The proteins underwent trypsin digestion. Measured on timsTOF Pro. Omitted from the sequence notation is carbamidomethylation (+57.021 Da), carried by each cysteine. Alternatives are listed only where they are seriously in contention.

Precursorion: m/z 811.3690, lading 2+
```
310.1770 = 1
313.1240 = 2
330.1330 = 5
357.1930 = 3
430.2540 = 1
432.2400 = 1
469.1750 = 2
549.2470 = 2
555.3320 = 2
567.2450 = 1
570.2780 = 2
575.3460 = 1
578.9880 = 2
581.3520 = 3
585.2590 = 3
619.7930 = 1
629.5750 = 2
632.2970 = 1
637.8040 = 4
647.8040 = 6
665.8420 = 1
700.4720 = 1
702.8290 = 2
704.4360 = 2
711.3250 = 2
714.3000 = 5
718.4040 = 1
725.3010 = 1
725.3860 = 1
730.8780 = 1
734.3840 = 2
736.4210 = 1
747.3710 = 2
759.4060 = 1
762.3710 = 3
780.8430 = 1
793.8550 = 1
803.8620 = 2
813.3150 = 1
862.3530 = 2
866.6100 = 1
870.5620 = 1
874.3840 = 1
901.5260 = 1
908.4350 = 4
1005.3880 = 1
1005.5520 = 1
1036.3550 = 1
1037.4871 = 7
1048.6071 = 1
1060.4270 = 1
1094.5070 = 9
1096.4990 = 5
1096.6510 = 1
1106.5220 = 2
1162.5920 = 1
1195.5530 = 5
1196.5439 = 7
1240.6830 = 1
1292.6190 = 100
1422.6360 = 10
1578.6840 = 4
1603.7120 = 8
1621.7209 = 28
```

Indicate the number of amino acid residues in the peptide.
Residue count: 15.

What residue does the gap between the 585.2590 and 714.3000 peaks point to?
A residue mass of 129.0426, that of glutamate (E), matches the observed gap of 129.0410.

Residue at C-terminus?
K (lysine).

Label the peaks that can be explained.
432.2400 y_4 | 908.4350 y_8 | 1037.4871 y_9 | 1094.5070 y_10 | 1195.5530 y_11 | 1292.6190 y_12 | 711.3250 y_13 2+ | 330.1330 b_3 | 585.2590 b_6 | 714.3000 b_7 | 637.8040 y_12-H2O 2+ | 702.8290 y_13-NH3 2+ | 567.2450 b_6-H2O

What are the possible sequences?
{"EAQ[Deamidated]PTGEFEEASTPK": "98%"}